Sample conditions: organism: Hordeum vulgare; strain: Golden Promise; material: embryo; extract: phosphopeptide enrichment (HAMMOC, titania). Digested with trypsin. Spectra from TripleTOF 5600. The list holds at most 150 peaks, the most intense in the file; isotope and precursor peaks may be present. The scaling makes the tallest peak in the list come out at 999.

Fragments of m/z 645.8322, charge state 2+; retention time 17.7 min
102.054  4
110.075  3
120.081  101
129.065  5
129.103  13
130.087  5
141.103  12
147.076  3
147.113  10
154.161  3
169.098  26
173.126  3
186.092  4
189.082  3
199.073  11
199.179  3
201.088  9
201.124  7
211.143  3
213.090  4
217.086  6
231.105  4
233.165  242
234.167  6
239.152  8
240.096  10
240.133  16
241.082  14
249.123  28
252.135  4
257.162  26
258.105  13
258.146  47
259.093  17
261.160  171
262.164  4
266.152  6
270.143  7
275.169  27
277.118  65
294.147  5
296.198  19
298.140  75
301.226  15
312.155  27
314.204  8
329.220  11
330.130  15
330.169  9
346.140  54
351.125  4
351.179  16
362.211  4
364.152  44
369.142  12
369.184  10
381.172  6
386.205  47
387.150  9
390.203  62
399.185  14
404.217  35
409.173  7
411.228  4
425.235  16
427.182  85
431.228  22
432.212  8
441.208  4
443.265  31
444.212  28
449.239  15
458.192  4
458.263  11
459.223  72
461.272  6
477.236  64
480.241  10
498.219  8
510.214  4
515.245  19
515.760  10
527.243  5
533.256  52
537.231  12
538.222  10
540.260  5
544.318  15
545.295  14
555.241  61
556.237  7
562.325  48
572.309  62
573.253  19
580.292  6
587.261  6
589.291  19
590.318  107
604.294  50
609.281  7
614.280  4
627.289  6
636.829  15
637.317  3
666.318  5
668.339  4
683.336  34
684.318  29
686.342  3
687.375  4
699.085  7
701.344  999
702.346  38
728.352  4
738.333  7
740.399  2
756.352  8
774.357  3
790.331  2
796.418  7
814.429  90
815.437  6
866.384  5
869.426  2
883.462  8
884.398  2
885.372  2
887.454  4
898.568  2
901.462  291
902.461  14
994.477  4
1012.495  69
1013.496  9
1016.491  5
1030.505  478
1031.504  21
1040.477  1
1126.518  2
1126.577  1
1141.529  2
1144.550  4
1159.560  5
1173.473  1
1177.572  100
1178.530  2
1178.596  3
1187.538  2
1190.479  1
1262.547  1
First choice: IFESLPAEEQK
How sure: firm
Modifications: none | Bond coverage: 10 of 10 | Neutral mass: 1289.650 Da | Residues whose order the peaks leave open: none
Explained peaks: 102.054 imm(E) | 120.081 imm(F) | 129.103 y1-H2O | 130.087 y1-NH3 | 141.103 int(PA-CO) | 147.113 y1 | 169.098 int(PA) | 201.088 int(AE) | 201.124 int(SL) | 211.143 int(LP) | 233.165 a2 | 234.167 a2 isotope | 241.082 int(EE-H2O) | 249.123 int(FE-CO) | 257.162 y2-H2O | 258.146 y2-NH3 | 259.093 int(EE) | 261.160 b2 | 262.164 b2 isotope | 275.169 y2 | 277.118 int(FE) | 298.140 int(PAE) | 330.130 int(AEE) | 346.140 int(FES-H2O) | 351.179 y6²⁺ | 362.211 a3 | 364.152 int(FES) | 369.142 int(EEQ-H2O) | 386.205 y3-H2O | 387.150 int(EEQ) | 390.203 b3 | 404.217 y3 | 427.182 int(PAEE) | 449.239 a4 | 458.192 int(AEEQ) | 459.223 b4-H2O | 477.236 b4 | 515.245 y4-H2O | 515.760 y9²⁺ | 533.256 y4 | 555.241 int(PAEEQ) | 562.325 a5 | 572.309 b5-H2O | 587.261 y5-NH3 | 589.291 y10²⁺ | 590.318 b5 | 604.294 y5 | 636.829 precursor-H2O²⁺ | 637.317 precursor-NH3²⁺ | 683.336 y6-H2O | 684.318 y6-NH3 | 687.375 b6 | 701.344 y6 | 702.346 y6 isotope | 740.399 b7-H2O | 796.418 y7-H2O | 814.429 y7 | 815.437 y7 isotope | 887.454 b8 | 901.462 y8 | 902.461 y8 isotope | 1012.495 y9-H2O | 1013.496 y9-H2O isotope | 1016.491 b9 | 1030.505 y9 | 1031.504 y9 isotope | 1144.550 b10 | 1159.560 y10-H2O | 1177.572 y10